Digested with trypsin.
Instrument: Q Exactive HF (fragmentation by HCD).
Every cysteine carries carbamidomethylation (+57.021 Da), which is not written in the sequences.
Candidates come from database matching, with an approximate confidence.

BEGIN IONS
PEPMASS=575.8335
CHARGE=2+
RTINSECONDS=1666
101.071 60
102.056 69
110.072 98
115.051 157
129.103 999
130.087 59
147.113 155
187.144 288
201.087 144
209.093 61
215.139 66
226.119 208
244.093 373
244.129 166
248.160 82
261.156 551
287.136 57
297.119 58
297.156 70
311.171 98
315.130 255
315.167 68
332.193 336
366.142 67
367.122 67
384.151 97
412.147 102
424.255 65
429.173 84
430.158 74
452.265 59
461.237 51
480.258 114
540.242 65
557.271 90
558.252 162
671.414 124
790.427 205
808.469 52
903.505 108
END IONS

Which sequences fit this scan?
TIQHPVNIKT
Conf.: firm
Alternatives: none found

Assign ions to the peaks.
248.160 -> y2; 671.414 -> y6; 808.469 -> y7; 215.139 -> b2; 480.258 -> b4; 790.427 -> b7; 903.505 -> b8; 452.265 -> b8(2+); 102.056 -> y1-H2O; 187.144 -> a2; 311.171 -> internal PVN; 424.255 -> internal PVNI; 101.071 -> immonium Q; 110.072 -> immonium H

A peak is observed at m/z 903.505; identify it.
For m/z 903.505, the assignment is b8: the first 8 residues (TIQHPVNI), charge 1+.

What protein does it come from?
Spore coat protein, manganese catalase (cotD, Q181Y5), residues 7 to 16.

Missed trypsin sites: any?
No cut occurred after K9, so the count is 1.